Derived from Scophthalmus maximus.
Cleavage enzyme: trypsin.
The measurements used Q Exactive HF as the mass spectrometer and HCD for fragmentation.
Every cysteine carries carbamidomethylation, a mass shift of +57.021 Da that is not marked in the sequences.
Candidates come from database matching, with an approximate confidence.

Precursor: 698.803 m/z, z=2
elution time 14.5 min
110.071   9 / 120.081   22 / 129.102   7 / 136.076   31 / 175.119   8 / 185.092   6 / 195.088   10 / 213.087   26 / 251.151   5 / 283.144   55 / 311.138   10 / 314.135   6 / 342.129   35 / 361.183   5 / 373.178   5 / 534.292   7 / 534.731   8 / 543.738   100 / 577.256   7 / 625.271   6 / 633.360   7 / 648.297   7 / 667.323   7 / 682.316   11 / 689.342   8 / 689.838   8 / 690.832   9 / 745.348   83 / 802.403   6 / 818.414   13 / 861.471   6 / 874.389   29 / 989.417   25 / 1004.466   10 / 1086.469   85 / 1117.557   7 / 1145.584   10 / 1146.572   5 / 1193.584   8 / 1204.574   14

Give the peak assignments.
[(175.119, "y_1 +R"), (361.183, "y_3 +GE"), (577.256, "y_5 +SE"), (648.297, "y_6 +A"), (745.348, "y_7 +P"), (373.178, "y_7 2+"), (874.389, "y_8 +E"), (989.417, "y_9 +D"), (1086.469, "y_10 +P"), (543.738, "y_10 2+"), (625.271, "y_11 2+ +Y"), (311.138, "b_2 +FY"), (534.731, "y_10-H2O 2+"), (283.144, "a_2"), (185.092, "int. PD-CO"), (213.087, "int. PD"), (342.129, "int. PDE"), (120.081, "immonium F"), (136.076, "immonium Y")]

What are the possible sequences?
FYPDEPASEGER (99%)

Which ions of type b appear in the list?
b2.

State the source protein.
Mitochondrial chaperone BCS1 (F2P81_020902, A0A6A4S1M9), residues 330 to 341; the same sequence is also encoded elsewhere (other genes: 1).

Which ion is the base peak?
Peak at m/z 543.738, assigned y_10 2+: the last 10 residues (PDEPASEGER), charge 2+.

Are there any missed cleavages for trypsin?
Zero missed sites.